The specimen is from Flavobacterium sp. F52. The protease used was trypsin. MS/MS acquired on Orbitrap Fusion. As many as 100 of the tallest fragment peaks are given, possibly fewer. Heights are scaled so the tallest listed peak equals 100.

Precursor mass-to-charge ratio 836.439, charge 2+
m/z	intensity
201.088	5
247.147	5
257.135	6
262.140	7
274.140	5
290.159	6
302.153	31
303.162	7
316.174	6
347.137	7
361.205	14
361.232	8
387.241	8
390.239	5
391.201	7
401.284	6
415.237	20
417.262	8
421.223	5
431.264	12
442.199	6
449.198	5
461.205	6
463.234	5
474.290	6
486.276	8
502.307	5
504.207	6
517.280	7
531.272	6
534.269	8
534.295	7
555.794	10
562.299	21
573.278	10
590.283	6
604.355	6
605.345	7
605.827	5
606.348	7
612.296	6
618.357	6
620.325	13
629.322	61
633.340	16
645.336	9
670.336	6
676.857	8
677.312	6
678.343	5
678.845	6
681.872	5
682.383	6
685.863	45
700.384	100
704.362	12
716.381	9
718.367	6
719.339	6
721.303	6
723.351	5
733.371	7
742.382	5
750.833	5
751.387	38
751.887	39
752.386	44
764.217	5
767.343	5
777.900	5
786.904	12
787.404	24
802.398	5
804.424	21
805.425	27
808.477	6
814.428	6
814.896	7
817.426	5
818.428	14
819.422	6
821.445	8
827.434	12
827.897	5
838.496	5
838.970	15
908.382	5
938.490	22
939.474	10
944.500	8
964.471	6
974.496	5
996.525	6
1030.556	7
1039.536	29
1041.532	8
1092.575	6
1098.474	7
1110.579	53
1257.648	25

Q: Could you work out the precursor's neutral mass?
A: 1670.863 Da, calculated as (m/z − 1.00728) × 2.

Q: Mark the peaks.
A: 262.140: y2, 361.205: y3, 474.290: y4, 700.384: y6, 938.490: y8, 1039.536: y9, 1110.579: y10, 555.794: y10++, 1257.648: y11, 629.322: y11++, 685.863: y12++, 751.387: y13++, 786.904: y14++, 302.153: b3, 415.237: b4, 562.299: b5, 633.340: b6, 682.383: y6-H2O, 819.422: y7-H2O, 1092.575: y10-H2O, 620.325: y11-H2O++, 676.857: y12-H2O++, 742.382: y13-H2O++, 777.900: y14-H2O++, 716.381: b7-H2O, 817.426: b8-H2O, 387.241: a4, 605.345: a6, 827.434: parent-H2O++, 274.140: int ATT, 463.234: int AMLF, 751.887: y13++ isotope, 752.386: y13++ 2nd isotope

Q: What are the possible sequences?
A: VAMLFATTHPEIVDK
Confidence: 99%

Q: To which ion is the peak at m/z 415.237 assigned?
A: m/z 415.237 = b4; the first 4 residues (VAML), charge 1+.